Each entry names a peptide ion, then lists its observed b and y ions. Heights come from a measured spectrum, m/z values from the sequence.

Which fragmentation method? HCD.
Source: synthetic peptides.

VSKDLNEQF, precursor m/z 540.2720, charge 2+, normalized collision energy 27
166.086  100% (y_1) | 187.108  37% (b_2) | 294.145  32% (y_2) | 315.203  6% (b_3) |
329.182  4% (b_6++) | 393.703  52% (b_7++) | 423.187  5% (y_3) | 430.230  15% (b_4) |
457.733  33% (b_8++) | 537.230  9% (y_4) | 543.314  35% (b_5) | 650.314  2% (y_5) |
657.357  34% (b_6) | 765.341  2% (y_6) | 786.399  57% (b_7) | 893.436  33% (y_7) |
914.458  42% (b_8) | 980.468  52% (y_8)

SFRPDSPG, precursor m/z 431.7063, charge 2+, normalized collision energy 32
173.092  88% (y_2) | 235.108  4% (b_2) | 260.124  3% (y_3) | 391.209  21% (b_3) |
603.289  100% (b_5) | 628.305  13% (y_6) | 690.321  70% (b_6)

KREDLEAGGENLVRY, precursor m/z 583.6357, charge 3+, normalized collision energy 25
182.081  16% (y_1) | 265.140  10% (b_4++) | 275.671  2% (y_4++) | 285.203  2% (b_2) |
321.682  13% (b_5++) | 332.692  7% (y_5++) | 338.182  59% (y_2) | 386.203  75% (b_6++) |
397.214  4% (y_6++) | 414.246  2% (b_3) | 421.722  100% (b_7++) | 425.725  7% (y_7++) |
437.251  84% (y_3) | 450.233  41% (b_8++) | 454.235  10% (y_8++) | 478.743  31% (b_9++) |
489.754  23% (y_9++) | 529.273  49% (b_4) | 543.265  87% (b_10++) | 550.335  46% (y_4) |
554.275  2% (y_10++) | 600.286  47% (b_11++) | 610.817  5% (y_11++) | 642.357  17% (b_5) |
656.828  45% (b_12++) | 664.378  95% (y_5) | 706.362  19% (b_13++) | 771.400  57% (b_6) |
784.413  10% (b_14++) | 842.437  33% (b_7) | 850.442  46% (y_7) | 899.458  14% (b_8) |
907.463  89% (y_8) | 956.480  12% (b_9) | 978.500  46% (y_9) | 1085.522  6% (b_10)

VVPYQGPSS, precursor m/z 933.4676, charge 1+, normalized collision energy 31
199.144  3% (b_2) | 290.135  18% (y_3) | 296.197  3% (b_3) | 347.156  14% (y_4) |
475.215  27% (y_5) | 587.319  4% (b_5) | 638.278  6% (y_6) | 735.331  100% (y_7) |
834.399  5% (y_8)

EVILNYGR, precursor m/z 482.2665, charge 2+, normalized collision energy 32
229.118  26% (b_2) | 232.140  5% (y_2) | 395.204  6% (y_3) | 509.247  7% (y_4) |
622.331  100% (y_5) | 735.415  97% (y_6) | 834.483  3% (y_7)

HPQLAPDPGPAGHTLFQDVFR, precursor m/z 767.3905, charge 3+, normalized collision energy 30
175.119  8% (y_1) | 235.119  27% (b_2) | 421.256  11% (y_3) | 536.283  2% (y_4) |
547.299  5% (b_5) | 569.786  2% (b_12++) | 581.804  3% (y_9++) | 610.315  2% (y_10++) |
664.341  3% (y_5) | 694.359  13% (y_12++) | 722.870  7% (y_13++) | 759.378  23% (b_7) |
771.397  100% (y_14++) | 811.410  11% (y_6) | 877.436  14% (y_16++) | 912.955  6% (y_17++) |
913.453  12% (b_9) | 924.494  16% (y_7) | 969.497  3% (y_18++) | 1025.542  22% (y_8) |
1162.600  7% (y_9) | 1219.622  6% (y_10) | 1290.659  3% (y_11) | 1541.786  2% (y_14)

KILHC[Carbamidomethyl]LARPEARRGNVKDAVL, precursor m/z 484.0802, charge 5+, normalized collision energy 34
132.102  100% (y_1) | 231.170  9% (y_2) | 242.186  8% (b_2) | 355.270  3% (b_3) |
400.239  14% (y_11+++) | 486.285  2% (y_9++) | 492.329  2% (b_4) | 496.795  4% (b_8++) |
545.321  6% (b_9++) | 589.011  2% (y_16+++) | 599.854  2% (y_11++) | 609.842  18% (b_10++) |
624.688  2% (b_16+++) | 642.355  12% (y_17+++) | 652.360  2% (b_5) | 688.041  16% (y_18+++) |
705.729  11% (b_18+++) | 723.412  6% (b_12++) | 725.736  8% (y_19+++) | 729.408  6% (b_19+++)

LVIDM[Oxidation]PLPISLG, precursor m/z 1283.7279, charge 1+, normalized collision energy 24
441.271  2% (b_4) | 486.292  27% (y_5) | 588.306  19% (b_5) | 685.359  21% (b_6) |
696.429  52% (y_7) | 798.443  100% (b_7) | 843.464  8% (y_8) | 895.496  6% (b_8) |
958.491  6% (y_9) | 1008.580  51% (b_9) | 1071.575  7% (y_10) | 1095.612  16% (b_10) |
1208.696  29% (b_11)